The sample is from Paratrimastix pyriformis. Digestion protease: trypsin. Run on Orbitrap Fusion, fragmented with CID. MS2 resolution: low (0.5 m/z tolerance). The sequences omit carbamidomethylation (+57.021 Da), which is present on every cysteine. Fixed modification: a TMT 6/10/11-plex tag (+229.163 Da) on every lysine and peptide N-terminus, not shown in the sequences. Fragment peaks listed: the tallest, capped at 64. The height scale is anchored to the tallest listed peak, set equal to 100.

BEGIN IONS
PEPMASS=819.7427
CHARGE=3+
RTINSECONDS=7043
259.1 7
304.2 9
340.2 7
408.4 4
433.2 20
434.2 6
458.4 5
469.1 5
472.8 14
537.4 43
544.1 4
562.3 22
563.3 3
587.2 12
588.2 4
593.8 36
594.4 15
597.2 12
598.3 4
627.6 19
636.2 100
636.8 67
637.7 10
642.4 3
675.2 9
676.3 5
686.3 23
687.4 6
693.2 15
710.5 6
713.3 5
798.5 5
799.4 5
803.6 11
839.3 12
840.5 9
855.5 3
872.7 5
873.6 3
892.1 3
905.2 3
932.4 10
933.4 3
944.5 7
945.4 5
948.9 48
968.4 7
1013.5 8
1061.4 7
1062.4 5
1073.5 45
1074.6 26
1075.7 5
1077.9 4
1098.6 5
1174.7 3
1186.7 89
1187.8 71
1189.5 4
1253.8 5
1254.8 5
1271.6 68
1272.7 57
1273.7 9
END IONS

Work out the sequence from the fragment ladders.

Since the precursor at m/z 819.7427 has charge 3+, its neutral mass is 2456.206 Da.

The y-ion series, read from the C-terminus, with a start of 19.018 (water plus a proton):
y2 304.2: +285.2 = maybe E + R, or V + W; order not shown
y3 433.2: +129.0 = E
y4 562.3: +129.1 = E
y5 675.2: +112.9 = L/I
y7 932.4: +257.2 = maybe A + W, or C(+57.02) + P, or E + Q, or R + T; order not shown
y8 1061.4: +129.0 = E
y9 1174.7: +113.3 = L/I
y10 1271.6: +96.9 = P
The gap from the last y ion to the whole peptide (MH+) is 1185.6, which corresponds to an unassigned stretch

b ladder from the N-terminus, baseline proton = 1.007:
b2 458.4: +457.4 = maybe D + L/I, or E + V, or M + P, or N + N, after taking off the terminal +229.16; order not shown
b3 587.2: +128.8 = E
b4 686.3: +99.1 = V
b6 944.5: +258.2 = possibly E + E
b7 1073.5: +129.0 = E
b8 1186.7: +113.2 = L/I

Result: {457.4}EV{258.2}ELPLE{257.2}LEE{285.2}, incomplete where a mass is shown. Each L may be isoleucine.

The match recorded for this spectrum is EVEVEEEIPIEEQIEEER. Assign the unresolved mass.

457.4 = (tmt)-EV (calculated 457.274)
258.2 = EE (calculated 258.085)
257.2 = EQ (calculated 257.101)
285.2 = ER (calculated 285.144)
Peptide mass: 2456.201 Da (calculated).

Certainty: 0.99
Matched peaks:
* 636.2 = y10++
* 1186.7 = b8
* 1187.8 = b8 isotope
* 1271.6 = y10
* 1272.7 = y10 isotope
* 948.9 = b14++
* 1073.5 = b7
* 537.4 = b7++
* 1074.6 = b7 isotope
* 686.3 = b4
* 562.3 = y4
* 433.2 = y3
* 627.6 = y10-H2O++
* 693.2 = y11++
* 472.8 = b6++
* 587.2 = b3
* 932.4 = y7
* 304.2 = y2
* 675.2 = y5
* 944.5 = b6
* 1061.4 = y8
* 687.4 = b4 isotope
* 434.2 = y3 isotope
* 945.4 = b6 isotope
* 1062.4 = y8 isotope
* 676.3 = y5 isotope
* 458.4 = b2
* 588.2 = b3 isotope
* 563.3 = y4 isotope
* 642.4 = b9++
* 933.4 = y7 isotope
* 892.1 = b13++
* 1174.7 = y9